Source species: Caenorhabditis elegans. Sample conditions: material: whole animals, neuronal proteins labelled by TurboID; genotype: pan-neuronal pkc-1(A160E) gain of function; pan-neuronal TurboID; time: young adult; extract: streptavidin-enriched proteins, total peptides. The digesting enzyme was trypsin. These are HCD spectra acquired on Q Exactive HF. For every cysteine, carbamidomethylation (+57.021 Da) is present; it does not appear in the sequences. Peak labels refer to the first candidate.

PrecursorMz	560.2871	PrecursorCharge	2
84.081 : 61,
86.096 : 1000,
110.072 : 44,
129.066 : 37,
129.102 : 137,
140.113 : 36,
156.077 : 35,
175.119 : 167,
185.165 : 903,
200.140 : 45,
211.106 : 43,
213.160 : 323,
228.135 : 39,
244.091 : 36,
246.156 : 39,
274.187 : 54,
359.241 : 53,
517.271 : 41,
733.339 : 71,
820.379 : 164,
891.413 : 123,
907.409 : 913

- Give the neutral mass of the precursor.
  M = (m/z − 1.00728) × 2 = 1118.560 Da.

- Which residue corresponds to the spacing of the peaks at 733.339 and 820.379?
  The residue mass of serine (S) is 87.032, which matches the gap of 87.040.

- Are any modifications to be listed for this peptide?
  No, there is none to report.

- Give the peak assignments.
  175.119	y1
274.187	y2
517.271	y4
733.339	y6
820.379	y7
907.409	y8
213.160	b2
185.165	a2
244.091	internal EN
86.096	immonium L/I

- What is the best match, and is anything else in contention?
  VLSSSENEVR
Assignment confidence: very high
Also possible: -

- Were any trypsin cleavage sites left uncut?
  No missed sites.

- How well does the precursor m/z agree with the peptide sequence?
  The deviation from the calculated m/z of 560.2857 is +2.6 ppm.

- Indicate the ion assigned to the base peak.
  The annotation at m/z 86.096 is immonium L/I, which stands for the immonium ion of leucine or isoleucine.

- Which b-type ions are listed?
  b2.